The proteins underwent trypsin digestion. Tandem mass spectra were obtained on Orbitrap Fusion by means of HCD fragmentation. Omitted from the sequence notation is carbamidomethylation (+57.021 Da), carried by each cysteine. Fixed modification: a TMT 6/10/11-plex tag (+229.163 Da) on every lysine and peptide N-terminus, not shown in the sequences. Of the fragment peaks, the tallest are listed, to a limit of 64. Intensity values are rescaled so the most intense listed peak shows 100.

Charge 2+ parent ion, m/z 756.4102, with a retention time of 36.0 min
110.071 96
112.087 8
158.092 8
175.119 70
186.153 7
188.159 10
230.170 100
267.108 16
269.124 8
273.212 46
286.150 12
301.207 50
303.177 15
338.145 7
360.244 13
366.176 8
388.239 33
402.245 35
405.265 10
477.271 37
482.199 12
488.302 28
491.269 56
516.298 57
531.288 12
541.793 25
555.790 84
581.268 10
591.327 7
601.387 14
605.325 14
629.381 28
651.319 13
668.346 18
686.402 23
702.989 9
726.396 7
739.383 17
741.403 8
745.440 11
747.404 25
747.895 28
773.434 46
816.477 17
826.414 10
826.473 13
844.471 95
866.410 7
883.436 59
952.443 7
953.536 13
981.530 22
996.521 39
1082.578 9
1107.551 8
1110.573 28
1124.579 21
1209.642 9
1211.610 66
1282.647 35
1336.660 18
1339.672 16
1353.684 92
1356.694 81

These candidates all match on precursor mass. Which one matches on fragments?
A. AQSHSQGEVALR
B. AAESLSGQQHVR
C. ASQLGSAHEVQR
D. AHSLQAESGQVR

It is C, ASQLGSAHEVQR.

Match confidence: 99%
Fragment annotation:
- 175.119: y1
- 303.177: y2
- 402.245: y3
- 531.288: y4
- 668.346: y5
- 739.383: y6
- 826.414: y7
- 883.436: y8
- 996.521: y9
- 1124.579: y10
- 1211.610: y11
- 301.207: b1
- 388.239: b2
- 516.298: b3
- 629.381: b4
- 686.402: b5
- 773.434: b6
- 844.471: b7
- 981.530: b8
- 491.269: b8++
- 1110.573: b9
- 555.790: b9++
- 1209.642: b10
- 605.325: b10++
- 158.092: y1-NH3
- 286.150: y2-NH3
- 651.319: y5-NH3
- 866.410: y8-NH3
- 1107.551: y10-NH3
- 273.212: a1
- 360.244: a2
- 488.302: a3
- 601.387: a4
- 745.440: a6
- 816.477: a7
- 953.536: a8
- 1082.578: a9
- 747.404: prec-H2O++
- 747.895: prec-NH3++
- 267.108: internal HE
- 338.145: internal AHE
- 366.176: internal HEV
- 110.071: H immonium
- 112.087: R-NH3 immonium
- 230.170: cleaved tag